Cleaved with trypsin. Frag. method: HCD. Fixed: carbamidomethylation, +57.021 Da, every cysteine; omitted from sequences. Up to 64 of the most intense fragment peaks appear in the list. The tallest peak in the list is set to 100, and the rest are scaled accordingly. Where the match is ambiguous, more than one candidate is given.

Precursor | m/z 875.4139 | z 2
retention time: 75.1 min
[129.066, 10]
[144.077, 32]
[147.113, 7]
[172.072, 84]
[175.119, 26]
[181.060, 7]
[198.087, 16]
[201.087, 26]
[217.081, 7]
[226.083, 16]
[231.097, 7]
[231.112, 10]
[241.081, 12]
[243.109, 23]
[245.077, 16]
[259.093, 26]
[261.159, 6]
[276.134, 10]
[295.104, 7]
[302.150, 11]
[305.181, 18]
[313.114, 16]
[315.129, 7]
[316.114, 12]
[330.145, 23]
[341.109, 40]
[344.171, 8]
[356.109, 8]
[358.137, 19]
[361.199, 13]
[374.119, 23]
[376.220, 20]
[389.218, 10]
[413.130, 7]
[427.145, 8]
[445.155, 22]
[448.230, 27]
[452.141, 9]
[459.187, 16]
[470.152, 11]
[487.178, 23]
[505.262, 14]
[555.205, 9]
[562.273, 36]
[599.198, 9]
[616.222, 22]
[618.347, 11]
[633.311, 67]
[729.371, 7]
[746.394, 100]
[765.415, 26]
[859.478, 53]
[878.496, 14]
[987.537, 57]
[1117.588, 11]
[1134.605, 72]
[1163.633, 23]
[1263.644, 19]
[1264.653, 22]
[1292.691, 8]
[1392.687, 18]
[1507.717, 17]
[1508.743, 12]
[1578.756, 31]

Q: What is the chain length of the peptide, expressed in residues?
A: The peptide is 14 residues long.

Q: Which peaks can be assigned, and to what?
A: 144.077 (a(1)+), 172.072 (b(1)+), 175.119 (y(1)+), 217.081 (int DE-CO), 226.083 (b(2)-NH3+), 231.097 (int EE-CO), 241.081 (int EE-H2O), 243.109 (b(2)+), 245.077 (int DE), 259.093 (int EE), 276.134 (int FQ), 316.114 (int ADE), 330.145 (a(3)+), 341.109 (b(3)-NH3+), 344.171 (y(2)-NH3+), 356.109 (int DEE-H2O), 358.137 (b(3)+), 361.199 (y(2)+), 374.119 (int DEE), 389.218 (int FQI), 445.155 (int ADEE), 448.230 (y(3)+), 459.187 (a(4)+), 470.152 (b(4)-NH3+), 487.178 (b(4)+), 562.273 (y(4)+), 599.198 (b(5)-NH3+), 616.222 (b(5)+), 633.311 (y(5)+), 729.371 (y(6)-NH3+), 746.394 (y(6)+), 859.478 (y(7)+), 987.537 (y(8)+), 1117.588 (y(9)-NH3+), 1134.605 (y(9)+), 1263.644 (y(10)+), 1264.653 (y(10)+ M+1), 1392.687 (y(11)+), 1507.717 (y(12)+), 1578.756 (y(13)+)

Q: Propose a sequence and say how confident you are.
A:
* [Carbamyl]-QADEEFQILANSWR - 99%

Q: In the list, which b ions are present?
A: b1, b2, b3, b4 and b5.

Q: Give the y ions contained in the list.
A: y1, y2, y3, y4, y5, y6, y7, y8, y9, y10, y11, y12 and y13.

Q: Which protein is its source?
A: Dolichyl-diphosphooligosaccharide--protein glycosyltransferase subunit MAGT1 (MAGT1, Q9H0U3), residues 92 to 105.

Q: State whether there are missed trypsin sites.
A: Zero missed sites.